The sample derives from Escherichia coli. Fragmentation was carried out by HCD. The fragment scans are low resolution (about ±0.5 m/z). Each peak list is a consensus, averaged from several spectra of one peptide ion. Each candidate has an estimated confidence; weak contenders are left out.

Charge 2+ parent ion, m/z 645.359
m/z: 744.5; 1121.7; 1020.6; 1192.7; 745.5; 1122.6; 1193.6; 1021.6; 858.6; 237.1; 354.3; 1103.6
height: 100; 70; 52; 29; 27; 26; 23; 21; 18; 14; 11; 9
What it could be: {"PATYLTALSQPK": 0.90}
PTMs: none; Elemental formula: C59H96N14O18; Share of listed intensity explained: 92%; Bond coverage: 4 of 11; Protein match: Penicillin-binding protein 1B (mrcB, P02919); Residues: 514-525; Species: Escherichia coli; Stretches of unproven order: Y4-L5, T6-K12
Ion assignments: y3-H2O = 354.3; y7 = 744.5; y7 13C = 745.5; y9 = 1020.6; y9 13C = 1021.6; y10-H2O = 1103.6; y10 = 1121.7; y10 13C = 1122.6; y11 = 1192.7; y11 13C = 1193.6